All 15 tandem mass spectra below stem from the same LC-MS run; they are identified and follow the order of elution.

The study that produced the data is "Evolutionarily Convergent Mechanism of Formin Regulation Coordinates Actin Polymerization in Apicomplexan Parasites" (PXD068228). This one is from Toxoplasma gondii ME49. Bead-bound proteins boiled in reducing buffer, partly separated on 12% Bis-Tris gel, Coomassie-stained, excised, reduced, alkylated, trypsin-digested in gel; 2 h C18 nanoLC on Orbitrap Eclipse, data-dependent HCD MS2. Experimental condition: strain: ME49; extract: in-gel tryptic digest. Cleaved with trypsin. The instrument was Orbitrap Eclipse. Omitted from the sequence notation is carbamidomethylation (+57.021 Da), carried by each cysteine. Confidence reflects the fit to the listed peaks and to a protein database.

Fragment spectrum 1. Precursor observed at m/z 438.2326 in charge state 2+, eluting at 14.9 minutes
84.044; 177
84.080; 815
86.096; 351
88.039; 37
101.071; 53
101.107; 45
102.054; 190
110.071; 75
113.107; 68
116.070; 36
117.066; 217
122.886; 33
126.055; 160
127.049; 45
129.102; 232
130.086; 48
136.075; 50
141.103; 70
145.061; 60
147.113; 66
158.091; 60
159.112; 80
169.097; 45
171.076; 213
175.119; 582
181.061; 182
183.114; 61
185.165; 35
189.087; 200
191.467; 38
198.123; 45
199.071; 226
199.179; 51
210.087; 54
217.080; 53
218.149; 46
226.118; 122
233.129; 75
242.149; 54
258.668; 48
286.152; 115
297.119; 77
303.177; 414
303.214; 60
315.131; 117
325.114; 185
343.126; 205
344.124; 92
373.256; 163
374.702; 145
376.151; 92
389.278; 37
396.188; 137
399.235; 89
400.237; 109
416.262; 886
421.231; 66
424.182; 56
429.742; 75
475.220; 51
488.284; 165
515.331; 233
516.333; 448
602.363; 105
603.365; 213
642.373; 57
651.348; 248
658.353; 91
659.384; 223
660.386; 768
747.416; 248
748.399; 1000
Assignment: ESGSVLQR
Conf.: very strong
PTMs: none
Share of listed intensity explained: 34%
Peak assignments:
84.044 → imm(E-H2O)
86.096 → imm(L/I)
101.071 → imm(Q)
102.054 → a1
158.091 → y1-NH3
175.119 → y1
189.087 → a2
199.071 → b2-H2O
217.080 → b2
286.152 → y2-NH3
303.177 → y2
343.126 → b4-H2O
399.235 → y3-NH3
416.262 → y3
515.331 → y4
602.363 → y5
659.384 → y6

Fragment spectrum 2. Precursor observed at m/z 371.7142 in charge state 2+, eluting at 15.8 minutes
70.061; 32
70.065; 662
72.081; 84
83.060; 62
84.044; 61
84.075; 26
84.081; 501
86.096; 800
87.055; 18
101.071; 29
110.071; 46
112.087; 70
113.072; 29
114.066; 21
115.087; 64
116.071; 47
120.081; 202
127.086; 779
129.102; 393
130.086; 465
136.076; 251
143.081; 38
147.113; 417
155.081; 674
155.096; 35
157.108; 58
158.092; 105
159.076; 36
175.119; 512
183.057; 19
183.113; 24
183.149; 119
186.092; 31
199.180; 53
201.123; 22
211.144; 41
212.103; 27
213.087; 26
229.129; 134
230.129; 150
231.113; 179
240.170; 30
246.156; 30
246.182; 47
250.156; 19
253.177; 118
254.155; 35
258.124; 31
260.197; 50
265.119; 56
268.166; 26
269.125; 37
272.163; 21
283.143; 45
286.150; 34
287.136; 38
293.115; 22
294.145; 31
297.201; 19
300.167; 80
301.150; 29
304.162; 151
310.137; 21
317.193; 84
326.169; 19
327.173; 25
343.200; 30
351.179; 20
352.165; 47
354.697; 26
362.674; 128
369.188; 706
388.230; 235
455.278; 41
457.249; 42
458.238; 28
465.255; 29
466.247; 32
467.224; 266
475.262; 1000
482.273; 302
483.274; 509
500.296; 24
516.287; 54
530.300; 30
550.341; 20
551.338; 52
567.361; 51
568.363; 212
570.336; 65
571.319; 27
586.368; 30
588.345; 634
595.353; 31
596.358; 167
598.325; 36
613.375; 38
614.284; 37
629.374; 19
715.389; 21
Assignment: GPLSAAAR
Conf.: very strong
PTMs: none
Share of listed intensity explained: 48%
Peak assignments:
70.065 → imm(P)
86.096 → imm(L/I)
112.087 → imm(R-NH3)
115.087 → int(AA-CO)
127.086 → a2
143.081 → int(AA)
155.081 → b2
157.108 → y1-H2O
158.092 → y1-NH3
159.076 → int(SA)
175.119 → y1
183.113 → int(LS-H2O)
183.149 → int(PL-CO)
201.123 → int(LS)
211.144 → int(PL)
229.129 → y2-NH3
240.170 → a3
246.156 → y2
250.156 → b3-H2O
268.166 → b3
300.167 → y3-NH3
301.150 → int(SAAA)
317.193 → y3
343.200 → y7^2
388.230 → y4
457.249 → y5-H2O
458.238 → y5-NH3
475.262 → y5
570.336 → y6-H2O
571.319 → y6-NH3
588.345 → y6

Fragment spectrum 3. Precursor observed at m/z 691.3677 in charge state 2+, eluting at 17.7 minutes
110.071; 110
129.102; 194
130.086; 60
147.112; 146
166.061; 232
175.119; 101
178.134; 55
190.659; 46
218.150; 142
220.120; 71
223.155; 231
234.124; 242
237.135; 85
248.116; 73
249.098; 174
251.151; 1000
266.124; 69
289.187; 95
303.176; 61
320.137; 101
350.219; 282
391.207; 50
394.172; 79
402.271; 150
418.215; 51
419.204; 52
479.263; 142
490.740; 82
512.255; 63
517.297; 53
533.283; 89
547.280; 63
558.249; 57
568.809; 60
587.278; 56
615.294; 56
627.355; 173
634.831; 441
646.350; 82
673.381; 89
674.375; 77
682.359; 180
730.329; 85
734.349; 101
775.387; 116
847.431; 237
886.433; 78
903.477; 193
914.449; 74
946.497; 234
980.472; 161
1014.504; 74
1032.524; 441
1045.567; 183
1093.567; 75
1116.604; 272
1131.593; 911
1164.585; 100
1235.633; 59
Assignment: LHVEKEEDIAAK
Conf.: very strong
PTMs: none
Share of listed intensity explained: 65%
Peak assignments:
110.071 → imm(H)
129.102 → y1-H2O
130.086 → y1-NH3
147.112 → y1
218.150 → y2
223.155 → a2
237.135 → int(HV)
251.151 → b2
289.187 → y3
350.219 → b3
402.271 → y4
479.263 → b4
490.740 → b8^2
517.297 → y5
547.280 → b9^2
634.831 → y11^2
646.350 → y6
682.359 → parent-H2O^2
775.387 → y7
847.431 → b7-H2O
903.477 → y8
980.472 → b8
1014.504 → y9-H2O
1032.524 → y9
1093.567 → b9
1131.593 → y10
1164.585 → b10
1235.633 → b11

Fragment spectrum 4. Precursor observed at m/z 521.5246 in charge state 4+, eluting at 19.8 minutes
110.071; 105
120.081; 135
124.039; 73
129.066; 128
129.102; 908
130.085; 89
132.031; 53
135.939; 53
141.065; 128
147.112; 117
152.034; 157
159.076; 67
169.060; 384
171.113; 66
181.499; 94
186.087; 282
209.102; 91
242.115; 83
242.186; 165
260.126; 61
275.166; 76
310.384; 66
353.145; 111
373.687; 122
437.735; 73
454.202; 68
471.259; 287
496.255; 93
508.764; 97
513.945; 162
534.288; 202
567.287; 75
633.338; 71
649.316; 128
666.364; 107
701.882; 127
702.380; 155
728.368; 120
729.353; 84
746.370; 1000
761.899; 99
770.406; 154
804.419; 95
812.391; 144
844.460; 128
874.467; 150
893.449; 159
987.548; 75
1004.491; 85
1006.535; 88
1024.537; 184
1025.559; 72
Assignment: GQSATVHATGSVLKPDGTTQK
Conf.: very strong
PTMs: none
Share of listed intensity explained: 65%
Peak assignments:
110.071 → imm(H)
129.102 → y1-H2O
130.085 → y1-NH3
141.065 → int(SA-H2O)
147.112 → y1
159.076 → int(SA)
169.060 → b2-NH3
186.087 → b2
209.102 → int(HA)
242.115 → int(SAT-H2O)
242.186 → int(LK)
260.126 → int(SAT)
373.687 → y7^2
437.735 → y8^2
513.945 → y15^3
534.288 → y5
633.338 → y19^3
649.316 → y6
666.364 → y13^2
701.882 → y14^2
702.380 → y14^2+i
746.370 → y7
761.899 → y15-NH3^2
770.406 → y15^2
874.467 → y8
987.548 → y9

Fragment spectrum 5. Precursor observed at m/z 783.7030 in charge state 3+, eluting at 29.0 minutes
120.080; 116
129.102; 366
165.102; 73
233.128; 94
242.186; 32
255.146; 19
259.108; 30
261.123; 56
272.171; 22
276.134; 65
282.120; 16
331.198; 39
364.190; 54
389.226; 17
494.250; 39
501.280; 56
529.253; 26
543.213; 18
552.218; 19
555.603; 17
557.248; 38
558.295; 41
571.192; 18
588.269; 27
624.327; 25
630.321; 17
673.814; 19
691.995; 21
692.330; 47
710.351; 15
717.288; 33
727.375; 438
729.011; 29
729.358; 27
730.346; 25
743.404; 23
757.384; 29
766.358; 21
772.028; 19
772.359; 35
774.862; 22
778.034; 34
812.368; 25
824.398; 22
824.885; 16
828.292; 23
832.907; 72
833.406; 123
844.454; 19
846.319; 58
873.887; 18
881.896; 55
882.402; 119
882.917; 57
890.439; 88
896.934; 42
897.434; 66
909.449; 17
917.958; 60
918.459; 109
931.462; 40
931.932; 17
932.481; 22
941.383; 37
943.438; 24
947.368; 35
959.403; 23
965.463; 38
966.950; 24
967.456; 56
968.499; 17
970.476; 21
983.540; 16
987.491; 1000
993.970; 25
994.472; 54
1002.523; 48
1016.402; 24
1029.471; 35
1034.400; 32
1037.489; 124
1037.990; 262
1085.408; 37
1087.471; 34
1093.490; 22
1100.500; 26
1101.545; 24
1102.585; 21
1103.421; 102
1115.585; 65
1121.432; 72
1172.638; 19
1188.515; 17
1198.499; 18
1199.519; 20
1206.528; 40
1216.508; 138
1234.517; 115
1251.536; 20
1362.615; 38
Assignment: FQSGHCETSSLKPYPETQPR
Conf.: very strong
PTMs: only the fixed ones
Share of listed intensity explained: 62%
Peak assignments:
120.080 → imm(F)
233.128 → int(PY-CO)
242.186 → int(LK)
255.146 → y2-NH3
259.108 → b2-NH3
261.123 → int(PY)
272.171 → y2
276.134 → b2
282.120 → int(SGH)
364.190 → y6^2
494.250 → y8^2
501.280 → y4
529.253 → a5
552.218 → b10-H2O^2
557.248 → b5
558.295 → y9^2
588.269 → int(PYPET)
630.321 → y5
691.995 → y18^3
692.330 → y18^3+i
710.351 → y6-NH3
727.375 → y6
778.034 → parent-NH3^3
846.319 → b7
890.439 → y7
896.934 → y15^2
897.434 → y15^2+i
947.368 → b8
965.463 → y16^2
987.491 → y8
993.970 → y17^2
994.472 → y17^2+i
1034.400 → b9
1037.489 → y18^2
1037.990 → y18^2+i
1103.421 → b10-H2O
1115.585 → y9
1121.432 → b10
1206.528 → a11
1216.508 → b11-H2O
1234.517 → b11
1362.615 → b12

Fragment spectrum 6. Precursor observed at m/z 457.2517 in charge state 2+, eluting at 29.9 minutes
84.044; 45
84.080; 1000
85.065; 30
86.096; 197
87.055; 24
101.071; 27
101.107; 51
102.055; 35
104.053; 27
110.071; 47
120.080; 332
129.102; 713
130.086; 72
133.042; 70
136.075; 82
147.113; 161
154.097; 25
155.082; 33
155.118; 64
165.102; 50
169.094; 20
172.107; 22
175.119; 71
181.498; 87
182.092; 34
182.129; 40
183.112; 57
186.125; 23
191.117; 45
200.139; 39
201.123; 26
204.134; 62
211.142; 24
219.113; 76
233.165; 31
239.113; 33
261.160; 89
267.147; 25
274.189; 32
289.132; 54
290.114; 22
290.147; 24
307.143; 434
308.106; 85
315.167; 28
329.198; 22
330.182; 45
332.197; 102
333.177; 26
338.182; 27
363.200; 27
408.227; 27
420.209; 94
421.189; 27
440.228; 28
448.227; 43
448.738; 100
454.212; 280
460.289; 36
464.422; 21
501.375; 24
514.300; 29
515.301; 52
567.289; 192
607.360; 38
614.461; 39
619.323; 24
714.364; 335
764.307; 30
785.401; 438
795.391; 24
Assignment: KAFLFCK
Conf.: very strong
PTMs: only the fixed ones
Share of listed intensity explained: 75%
Peak assignments:
84.080 → imm(K-NH3)
86.096 → imm(L/I)
101.107 → a1
120.080 → imm(F)
129.102 → y1-H2O
130.086 → y1-NH3
133.042 → imm(C(cam))
147.113 → y1
182.129 → b2-H2O
183.112 → b2-NH3
191.117 → int(AF-CO)
200.139 → b2
219.113 → int(AF)
233.165 → int(FL-CO)
261.160 → int(FL)
289.132 → y2-H2O
290.114 → y2-NH3
307.143 → y2
308.106 → int(FC)
329.198 → b3-H2O
330.182 → b3-NH3
332.197 → int(AFL)
408.227 → int(FLF)
421.189 → int(LFC)
448.738 → parent-NH3^2
454.212 → y3
460.289 → b4
607.360 → b5
714.364 → y5
785.401 → y6

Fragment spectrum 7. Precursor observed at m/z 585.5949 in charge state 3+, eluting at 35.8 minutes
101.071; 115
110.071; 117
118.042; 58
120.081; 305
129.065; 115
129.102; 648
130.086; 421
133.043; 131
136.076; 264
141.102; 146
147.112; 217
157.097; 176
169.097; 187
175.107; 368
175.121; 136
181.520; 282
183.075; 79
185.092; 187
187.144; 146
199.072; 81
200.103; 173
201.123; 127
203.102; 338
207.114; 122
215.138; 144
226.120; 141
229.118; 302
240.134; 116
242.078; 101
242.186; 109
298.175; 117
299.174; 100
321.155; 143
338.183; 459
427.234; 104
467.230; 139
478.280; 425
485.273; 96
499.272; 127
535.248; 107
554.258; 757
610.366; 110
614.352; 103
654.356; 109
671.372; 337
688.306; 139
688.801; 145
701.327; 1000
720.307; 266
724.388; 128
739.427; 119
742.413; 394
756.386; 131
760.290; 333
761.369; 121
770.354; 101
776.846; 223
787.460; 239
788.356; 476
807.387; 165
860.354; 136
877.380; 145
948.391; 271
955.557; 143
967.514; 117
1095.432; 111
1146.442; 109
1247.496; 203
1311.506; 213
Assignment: TTIKTDM(ox)CSFSEYR
Conf.: very strong
PTMs: oxidation on M7
Share of listed intensity explained: 49%
Peak assignments:
120.081 → imm(F)
133.043 → imm(C(cam))
136.076 → imm(Y)
175.107 → a2
175.121 → y1
185.092 → b2-H2O
187.144 → int(TI-CO)
203.102 → b2
215.138 → int(TI)
242.186 → int(IK)
298.175 → b3-H2O
321.155 → y2-NH3
338.183 → y2
467.230 → y3
554.258 → y4
688.306 → y11-CH4SO^2
688.801 → y11-CH4SO^2+i
701.327 → y5
720.307 → y11^2
770.354 → y6-H2O
776.846 → y12^2
788.356 → y6
807.387 → b7
948.391 → y7
1095.432 → y8
1247.496 → y10-CH4SO
1311.506 → y10

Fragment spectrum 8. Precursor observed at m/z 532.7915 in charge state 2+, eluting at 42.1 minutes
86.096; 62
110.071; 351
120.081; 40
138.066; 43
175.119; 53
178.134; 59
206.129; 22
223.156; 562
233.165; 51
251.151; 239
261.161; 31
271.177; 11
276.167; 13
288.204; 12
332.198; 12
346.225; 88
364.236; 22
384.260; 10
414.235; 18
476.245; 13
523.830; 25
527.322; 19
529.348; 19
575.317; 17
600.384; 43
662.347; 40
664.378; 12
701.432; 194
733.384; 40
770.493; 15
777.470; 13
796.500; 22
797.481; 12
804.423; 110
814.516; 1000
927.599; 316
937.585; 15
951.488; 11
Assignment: LFAASVAETR
Conf.: strong
PTMs: none
Share of listed intensity explained: 14%
Peak assignments:
86.096 → imm(L/I)
120.081 → imm(F)
175.119 → y1
233.165 → a2
261.161 → b2
276.167 → y2
332.198 → b3
476.245 → y4
575.317 → y5
662.347 → y6
733.384 → y7
804.423 → y8
951.488 → y9
Likely interfering peptide: HLLTAQLIR, 2+, precursor 532.83. Ions: b2 251.151, y2 288.204, b3 364.236, y4 529.348, y5 600.384, b6 664.378, y6 701.432, y7 814.516, y8 927.599

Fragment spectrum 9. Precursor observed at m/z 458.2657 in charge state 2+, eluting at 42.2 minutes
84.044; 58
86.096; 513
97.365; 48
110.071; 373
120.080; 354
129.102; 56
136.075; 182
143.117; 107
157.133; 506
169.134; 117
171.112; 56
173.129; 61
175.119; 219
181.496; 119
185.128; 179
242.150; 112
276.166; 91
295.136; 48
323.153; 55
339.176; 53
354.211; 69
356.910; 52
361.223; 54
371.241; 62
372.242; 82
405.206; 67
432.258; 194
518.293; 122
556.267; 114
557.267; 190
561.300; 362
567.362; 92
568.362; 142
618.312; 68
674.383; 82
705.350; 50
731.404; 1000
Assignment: ALGLEAVSR
Conf.: very strong
PTMs: none
Share of listed intensity explained: 56%
Peak assignments:
84.044 → imm(E-H2O)
86.096 → imm(L/I)
143.117 → int(LG-CO)
157.133 → a2
171.112 → int(LG)
175.119 → y1
185.128 → b2
242.150 → b3
361.223 → y3
432.258 → y4
561.300 → y5
674.383 → y6
731.404 → y7

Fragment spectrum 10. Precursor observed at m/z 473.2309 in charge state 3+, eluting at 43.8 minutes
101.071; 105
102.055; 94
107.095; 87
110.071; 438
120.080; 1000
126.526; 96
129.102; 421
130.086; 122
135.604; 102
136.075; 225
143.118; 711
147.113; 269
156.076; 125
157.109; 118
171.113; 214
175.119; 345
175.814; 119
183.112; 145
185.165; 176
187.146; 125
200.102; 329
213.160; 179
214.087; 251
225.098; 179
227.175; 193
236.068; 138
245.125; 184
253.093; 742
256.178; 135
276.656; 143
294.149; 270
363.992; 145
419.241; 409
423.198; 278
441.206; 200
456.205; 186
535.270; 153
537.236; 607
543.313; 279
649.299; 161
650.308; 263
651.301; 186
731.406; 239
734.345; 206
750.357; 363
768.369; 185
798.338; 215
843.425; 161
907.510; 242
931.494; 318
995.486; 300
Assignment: GLDHPFTLNEM(ox)K
Conf.: very strong
PTMs: oxidation on M11
Share of listed intensity explained: 54%
Peak assignments:
102.055 → imm(E)
110.071 → imm(H)
120.080 → imm(F)
129.102 → y1-H2O
130.086 → y1-NH3
143.118 → a2
147.113 → y1
171.113 → b2
225.098 → int(DH-CO)
253.093 → int(DH)
294.149 → y2
423.198 → b4
441.206 → y7-NH3^2
537.236 → y4
734.345 → y6-NH3
750.357 → b7-H2O
768.369 → b7
931.494 → y8-CH4SO
995.486 → b9

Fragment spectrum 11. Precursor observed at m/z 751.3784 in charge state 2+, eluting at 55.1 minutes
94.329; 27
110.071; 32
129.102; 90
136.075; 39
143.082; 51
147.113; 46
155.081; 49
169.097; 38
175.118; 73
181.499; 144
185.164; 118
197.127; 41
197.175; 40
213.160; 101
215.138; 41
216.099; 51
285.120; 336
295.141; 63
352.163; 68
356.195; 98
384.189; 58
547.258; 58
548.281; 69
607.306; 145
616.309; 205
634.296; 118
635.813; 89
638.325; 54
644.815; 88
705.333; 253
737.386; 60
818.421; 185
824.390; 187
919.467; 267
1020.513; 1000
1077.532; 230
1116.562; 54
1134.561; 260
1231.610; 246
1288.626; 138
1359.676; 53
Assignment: AAAGPGGTTLASWGER
Conf.: strong
PTMs: none
Share of listed intensity explained: 68%
Peak assignments:
143.082 → b2
155.081 → int(GP)
175.118 → y1
197.127 → int(TL-H2O)
215.138 → int(TL)
216.099 → int(GGT)
547.258 → y4
607.306 → y12-H2O^2
616.309 → y12^2
634.296 → y5
635.813 → y13-H2O^2
644.815 → y13^2
705.333 → y6
818.421 → y7
919.467 → y8
1020.513 → y9
1077.532 → y10
1134.561 → y11
1231.610 → y12
1288.626 → y13
1359.676 → y14

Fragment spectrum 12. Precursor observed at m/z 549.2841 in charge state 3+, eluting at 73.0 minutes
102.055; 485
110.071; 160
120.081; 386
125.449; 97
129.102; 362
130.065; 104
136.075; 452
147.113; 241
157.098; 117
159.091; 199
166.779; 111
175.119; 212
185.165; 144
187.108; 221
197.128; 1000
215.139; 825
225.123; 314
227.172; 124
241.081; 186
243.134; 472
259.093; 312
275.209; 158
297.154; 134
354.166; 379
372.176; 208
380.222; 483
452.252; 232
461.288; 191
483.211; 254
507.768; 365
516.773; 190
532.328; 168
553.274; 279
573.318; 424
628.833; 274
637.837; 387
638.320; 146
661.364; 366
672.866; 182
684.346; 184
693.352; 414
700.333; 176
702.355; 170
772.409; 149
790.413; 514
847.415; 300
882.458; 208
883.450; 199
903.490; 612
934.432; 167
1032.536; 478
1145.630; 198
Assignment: ELEELELEEAWKK
Conf.: very strong
PTMs: none
Share of listed intensity explained: 63%
Peak assignments:
102.055 → a1
129.102 → y1-H2O
147.113 → y1
159.091 → imm(W)
215.139 → a2
225.123 → b2-H2O
241.081 → int(EE-H2O)
243.134 → b2
259.093 → int(EE)
275.209 → y2
354.166 → b3-H2O
372.176 → b3
452.252 → y7^2
461.288 → y3
483.211 → b4-H2O
507.768 → y8-H2O^2
516.773 → y8^2
532.328 → y4
573.318 → y9^2
628.833 → y10-H2O^2
637.837 → y10^2
661.364 → y5
693.352 → y11-H2O^2
702.355 → y11^2
772.409 → y6-H2O
790.413 → y6
903.490 → y7
1032.536 → y8
1145.630 → y9

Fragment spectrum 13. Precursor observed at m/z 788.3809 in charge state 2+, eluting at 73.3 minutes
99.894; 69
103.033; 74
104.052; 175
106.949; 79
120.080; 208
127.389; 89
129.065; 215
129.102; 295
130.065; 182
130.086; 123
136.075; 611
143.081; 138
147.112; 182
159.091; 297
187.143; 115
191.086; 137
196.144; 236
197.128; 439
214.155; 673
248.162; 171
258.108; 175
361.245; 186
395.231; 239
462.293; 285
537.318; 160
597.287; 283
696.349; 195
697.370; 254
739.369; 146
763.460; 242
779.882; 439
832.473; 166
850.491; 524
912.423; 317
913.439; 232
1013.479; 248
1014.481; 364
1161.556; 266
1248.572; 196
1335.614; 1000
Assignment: QISSFTSEVSDTFK
Conf.: strong
PTMs: none
Share of listed intensity explained: 31%
Peak assignments:
120.080 → imm(F)
129.102 → y1-H2O
130.086 → y1-NH3
147.112 → y1
214.155 → a2
395.231 → y3
597.287 → y5
696.349 → y6
779.882 → parent-NH3^2
912.423 → y8
1013.479 → y9

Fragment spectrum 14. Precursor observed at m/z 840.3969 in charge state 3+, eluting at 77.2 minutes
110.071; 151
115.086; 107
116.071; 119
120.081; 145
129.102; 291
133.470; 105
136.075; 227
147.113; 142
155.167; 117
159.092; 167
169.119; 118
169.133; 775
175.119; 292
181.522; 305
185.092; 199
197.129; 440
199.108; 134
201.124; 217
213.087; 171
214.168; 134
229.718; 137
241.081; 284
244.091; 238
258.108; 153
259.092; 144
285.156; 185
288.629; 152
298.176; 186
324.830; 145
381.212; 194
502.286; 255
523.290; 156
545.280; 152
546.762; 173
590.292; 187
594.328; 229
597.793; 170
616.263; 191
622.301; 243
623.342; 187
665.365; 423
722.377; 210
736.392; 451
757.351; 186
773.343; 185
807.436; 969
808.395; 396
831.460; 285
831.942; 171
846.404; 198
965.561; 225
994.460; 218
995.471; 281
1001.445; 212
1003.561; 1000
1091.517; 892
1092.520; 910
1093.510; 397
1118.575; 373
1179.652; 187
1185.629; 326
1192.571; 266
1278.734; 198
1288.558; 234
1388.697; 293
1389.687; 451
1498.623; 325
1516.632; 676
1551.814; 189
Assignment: EEEQGAKEEEELDPVAAAAAAYAK
Conf.: strong
PTMs: none
Share of listed intensity explained: 34%
Peak assignments:
129.102 → y1-H2O
136.075 → imm(Y)
147.113 → y1
201.124 → y2-NH3
241.081 → b2-H2O
259.092 → b2
285.156 → int(AAAA)
381.212 → y3
502.286 → y11^2
523.290 → y5
594.328 → y6
665.365 → y7
736.392 → y8
807.436 → y9
1003.561 → y11
1118.575 → y12
1498.623 → b13-H2O
1516.632 → b13

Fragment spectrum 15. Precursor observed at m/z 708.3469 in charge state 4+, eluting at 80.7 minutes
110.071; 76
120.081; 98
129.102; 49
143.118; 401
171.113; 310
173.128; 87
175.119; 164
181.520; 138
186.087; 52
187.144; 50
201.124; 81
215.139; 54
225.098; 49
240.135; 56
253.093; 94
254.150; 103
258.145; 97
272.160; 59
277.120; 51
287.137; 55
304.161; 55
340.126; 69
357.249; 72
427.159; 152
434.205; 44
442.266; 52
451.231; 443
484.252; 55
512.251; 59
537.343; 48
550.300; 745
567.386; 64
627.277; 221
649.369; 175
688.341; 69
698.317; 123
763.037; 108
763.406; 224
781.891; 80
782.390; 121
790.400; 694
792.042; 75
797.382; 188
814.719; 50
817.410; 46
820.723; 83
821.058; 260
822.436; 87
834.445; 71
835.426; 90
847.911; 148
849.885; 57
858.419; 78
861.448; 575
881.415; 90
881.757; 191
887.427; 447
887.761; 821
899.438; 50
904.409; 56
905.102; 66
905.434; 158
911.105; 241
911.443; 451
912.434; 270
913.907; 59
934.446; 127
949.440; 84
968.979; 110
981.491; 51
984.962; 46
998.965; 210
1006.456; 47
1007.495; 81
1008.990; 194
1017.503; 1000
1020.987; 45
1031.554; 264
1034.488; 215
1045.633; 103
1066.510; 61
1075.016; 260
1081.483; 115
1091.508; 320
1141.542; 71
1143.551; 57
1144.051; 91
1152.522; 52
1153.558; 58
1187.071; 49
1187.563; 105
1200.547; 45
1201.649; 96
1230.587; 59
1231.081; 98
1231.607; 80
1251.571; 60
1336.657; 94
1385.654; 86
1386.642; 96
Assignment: VASLSSHDPLEDSRPFEEANVVFER
Conf.: very strong
PTMs: none
Share of listed intensity explained: 70%
Peak assignments:
110.071 → imm(H)
120.081 → imm(F)
143.118 → a2
171.113 → b2
173.128 → int(SL-CO)
175.119 → y1
186.087 → int(AN)
201.124 → int(SL)
225.098 → int(SH)
240.135 → b3-H2O
253.093 → int(HD)
254.150 → int(ASL-H2O)
258.145 → b3
272.160 → int(ASL)
277.120 → int(FE)
287.137 → y2-NH3
304.161 → y2
340.126 → int(SHD)
427.159 → int(SSHD)
434.205 → y3-NH3
451.231 → y3
550.300 → y4
649.369 → y5
763.406 → y6
781.891 → y13-NH3^2
782.390 → y13-NH3^2+i
790.400 → y13^2
797.382 → b8
820.723 → y21^3
834.445 → y7
847.911 → y14^2
858.419 → y22^3
887.427 → y23^3
887.761 → y23^3+i
911.105 → y24^3
911.443 → y24^3+i
912.434 → y15^2
934.446 → b17^2
968.979 → y16^2
998.965 → b18^2
1008.990 → y17-NH3^2
1017.503 → y17^2
1034.488 → b19^2
1066.510 → y18-NH3^2
1075.016 → y18^2
1091.508 → b20^2
1143.551 → y19^2
1144.051 → y19^2+i
1187.071 → y20^2
1187.563 → y20^2+i
1230.587 → y21^2
1231.081 → y21^2+i
1336.657 → y11